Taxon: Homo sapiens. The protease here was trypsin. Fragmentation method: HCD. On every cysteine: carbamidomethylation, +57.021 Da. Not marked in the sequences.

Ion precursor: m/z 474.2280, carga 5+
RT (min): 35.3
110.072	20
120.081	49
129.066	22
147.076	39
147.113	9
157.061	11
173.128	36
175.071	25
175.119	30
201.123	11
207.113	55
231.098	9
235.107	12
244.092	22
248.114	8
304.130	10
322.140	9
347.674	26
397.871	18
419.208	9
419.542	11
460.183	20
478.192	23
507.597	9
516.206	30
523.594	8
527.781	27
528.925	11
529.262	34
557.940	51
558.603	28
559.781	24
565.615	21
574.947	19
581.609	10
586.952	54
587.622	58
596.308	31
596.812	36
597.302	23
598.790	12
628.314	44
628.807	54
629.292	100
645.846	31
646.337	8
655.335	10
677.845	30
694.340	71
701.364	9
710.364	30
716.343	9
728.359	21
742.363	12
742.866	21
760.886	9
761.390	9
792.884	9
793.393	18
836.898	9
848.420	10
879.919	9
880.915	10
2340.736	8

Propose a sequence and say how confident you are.
SSSFSLSSTEVHM[Oxidation]VRPGYSHR (confidence 99%)

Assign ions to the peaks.
586.952 = y15(3+) | 557.940 = y14(3+) | 120.081 = immonium F | 628.314 = y10(2+) | 147.076 = a2 | 596.812 = y10-CH4SO(2+) iso1 | 596.308 = y10-CH4SO(2+) | 645.846 = y11-CH4SO(2+) | 710.364 = y12-CH4SO(2+) | 175.119 = y1 | 677.845 = y11(2+) | 527.781 = y9-CH4SO(2+) | 175.071 = b2 | 559.781 = y9(2+) | 478.192 = b5-H2O | 244.092 = b3-H2O | 110.072 = immonium H | 742.363 = y12(2+) | 528.925 = y13(3+) | 419.542 = y10(3+) iso1 | 157.061 = b2-H2O | 304.130 = SSF-H2O internal | 716.343 = y6 | 419.208 = y10(3+) | 322.140 = SSF internal | 879.919 = y15(2+) | 792.884 = y13(2+) | 761.390 = y13-CH4SO(2+) iso1 | 760.886 = y13-CH4SO(2+)

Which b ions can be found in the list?
b2.